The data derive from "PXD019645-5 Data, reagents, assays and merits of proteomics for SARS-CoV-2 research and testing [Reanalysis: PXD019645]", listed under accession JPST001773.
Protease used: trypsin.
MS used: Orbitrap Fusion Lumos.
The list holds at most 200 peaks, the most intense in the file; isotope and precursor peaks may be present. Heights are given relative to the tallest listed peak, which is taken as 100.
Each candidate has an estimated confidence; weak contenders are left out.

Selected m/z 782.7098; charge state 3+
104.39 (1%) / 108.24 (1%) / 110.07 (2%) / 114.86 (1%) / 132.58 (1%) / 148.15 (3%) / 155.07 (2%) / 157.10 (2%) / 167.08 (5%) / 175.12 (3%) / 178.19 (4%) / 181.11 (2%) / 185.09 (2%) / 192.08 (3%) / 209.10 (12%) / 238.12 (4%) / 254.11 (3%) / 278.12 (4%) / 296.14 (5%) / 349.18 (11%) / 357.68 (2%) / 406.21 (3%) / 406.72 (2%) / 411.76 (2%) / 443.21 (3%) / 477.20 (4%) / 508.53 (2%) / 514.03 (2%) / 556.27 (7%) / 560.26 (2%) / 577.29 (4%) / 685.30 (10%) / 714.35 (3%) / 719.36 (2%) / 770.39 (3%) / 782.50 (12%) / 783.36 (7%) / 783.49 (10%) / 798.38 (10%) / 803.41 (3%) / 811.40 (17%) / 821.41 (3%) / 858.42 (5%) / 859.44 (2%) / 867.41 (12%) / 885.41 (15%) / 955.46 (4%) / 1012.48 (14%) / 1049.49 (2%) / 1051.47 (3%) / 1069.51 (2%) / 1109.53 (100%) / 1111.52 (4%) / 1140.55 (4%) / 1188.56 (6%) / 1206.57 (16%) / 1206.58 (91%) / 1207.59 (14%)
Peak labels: [(175.12, "y1 +R"), (349.18, "y3 +SS"), (577.29, "y5 +LD"), (714.35, "y6 +H"), (357.68, "y6++"), (811.40, "y7 +P"), (406.21, "y7++"), (955.46, "y9 +GS"), (1012.48, "y10 +G"), (1109.53, "y11 +P"), (1206.58, "y12 +P"), (209.10, "b2 +AH"), (296.14, "b3 +S"), (685.30, "b6 +LM(ox)E"), (798.38, "b7 +L"), (885.41, "b8 +S"), (443.21, "b8++"), (1069.51, "b10 +PS"), (1140.55, "b11 +A"), (560.26, "y5-NH3"), (1188.56, "y12-H2O"), (278.12, "b3-H2O"), (821.41, "b8-CH4SO"), (867.41, "b8-H2O"), (1051.47, "b10-H2O"), (181.11, "a2"), (770.39, "a7"), (157.10, "SP-CO internal"), (167.08, "SP-H2O internal"), (185.09, "SP internal"), (477.20, "SLM(ox)E internal"), (110.07, "imm H"), (1207.59, "y12 13C")]
Proposed peptide: AHSLM(ox)ELSPSAPPGGSPHLDSSR
Posterior probability: 0.99
Monoisotopic mass: 2345.1070 Da
Error: +0.2 ppm
Explained intensity: 79%
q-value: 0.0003